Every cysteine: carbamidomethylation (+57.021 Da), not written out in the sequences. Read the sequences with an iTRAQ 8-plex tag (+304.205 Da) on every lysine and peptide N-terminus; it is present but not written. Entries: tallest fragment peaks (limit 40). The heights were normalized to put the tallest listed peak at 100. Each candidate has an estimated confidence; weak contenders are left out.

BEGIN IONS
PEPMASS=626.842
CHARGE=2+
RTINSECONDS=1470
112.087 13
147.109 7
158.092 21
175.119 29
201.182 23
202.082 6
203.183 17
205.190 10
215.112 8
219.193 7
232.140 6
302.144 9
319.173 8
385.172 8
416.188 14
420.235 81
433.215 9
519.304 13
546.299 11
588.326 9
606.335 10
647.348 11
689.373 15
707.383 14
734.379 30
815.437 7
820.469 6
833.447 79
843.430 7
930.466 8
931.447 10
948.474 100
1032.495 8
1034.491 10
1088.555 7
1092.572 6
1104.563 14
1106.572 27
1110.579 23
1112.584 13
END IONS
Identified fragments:
112.087	imm. R-17
158.092	y1-17
175.119	y1
202.082	int(NS)
215.112	y2-17
232.140	y2
302.144	y3-17
319.173	y3
416.188	y4-17
420.235	b1
433.215	y4
519.304	b2
546.299	y5
588.326	b3-18
606.335	b3
647.348	y6
689.373	b4-18
707.383	b4
734.379	y7
815.437	y8-18
820.469	b5
833.447	y8
Proposed peptides:
#1 DVSTLNSGR, 0.99
Modifications: only the fixed ones
Elemental formula: C44[13C]7H89N16[15N]O19
Calculated monoisotopic mass: 1251.6726 Da
Share of listed intensity explained: 57%
Bond coverage: 8 of 8
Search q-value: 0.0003
Precursor neutral mass: 1251.669 Da

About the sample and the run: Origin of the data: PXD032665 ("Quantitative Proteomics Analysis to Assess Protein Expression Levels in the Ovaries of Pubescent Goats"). Species sampled: Capra hircus. Sample details: strain: Anhui white goat; material: ovary; itraq mix: prepubertal and pubertal ovaries. The proteins were cleaved with trypsin. Instrument: Q Exactive HF.